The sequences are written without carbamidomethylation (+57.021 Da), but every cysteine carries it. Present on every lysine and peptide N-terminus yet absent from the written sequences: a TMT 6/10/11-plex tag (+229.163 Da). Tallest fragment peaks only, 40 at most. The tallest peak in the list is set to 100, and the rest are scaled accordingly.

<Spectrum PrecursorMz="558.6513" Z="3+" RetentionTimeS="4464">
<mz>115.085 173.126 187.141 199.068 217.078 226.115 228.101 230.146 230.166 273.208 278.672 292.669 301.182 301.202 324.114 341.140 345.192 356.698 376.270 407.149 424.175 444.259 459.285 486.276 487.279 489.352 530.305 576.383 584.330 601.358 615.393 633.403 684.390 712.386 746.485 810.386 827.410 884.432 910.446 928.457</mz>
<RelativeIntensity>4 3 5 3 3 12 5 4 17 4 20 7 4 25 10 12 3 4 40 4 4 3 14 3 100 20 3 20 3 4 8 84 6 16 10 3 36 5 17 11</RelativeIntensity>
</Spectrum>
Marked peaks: 376.27 (y1+ +K), 489.35 (y2+ +L), 576.38 (y3+ +S), 633.40 (y4+ +G), 746.49 (y5+ +I), 301.20 (b1+ +A), 487.28 (b2+ +W), 584.33 (b3+ +P), 712.39 (b4+ +Q), 827.41 (b5+ +D), 928.46 (b6+ +T), 615.39 (y4-H2O+), 810.39 (b5-NH3+), 910.45 (b6-H2O+), 273.21 (a1+), 459.29 (a2+), 684.39 (a4+), 199.07 (internal DT-H2O), 217.08 (internal DT), 226.12 (internal PQ), 341.14 (internal PQD), 230.17 (intact tag)
Likeliest peptide: AWPQDTIGSLK (prob. 99%)
PTMs: only the fixed ones
Molecular formula: C71[13C]8H126N16[15N]2O21
Monoisotopic mass: 1672.9554 Da
Precursor error: -13.9 ppm
Explained intensity: 83%
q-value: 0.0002
Source protein: Transmembrane and ubiquitin-like domain-containing protein 1 (Tmub1, Q9JMG3)
Organism: Mus musculus
Measured neutral mass: 1672.932 Da
Order taken from the database: none

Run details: Origin (species): Mus musculus. Conditions of this sample: run type: fraction series; material: striatum; mixed conditions: vehicle + L-dopa and sitagliptin + L-dopa; fraction: fraction 11. Enzyme used for proteolysis: trypsin. Instrument: Orbitrap Exploris 240; fragmentation: HCD.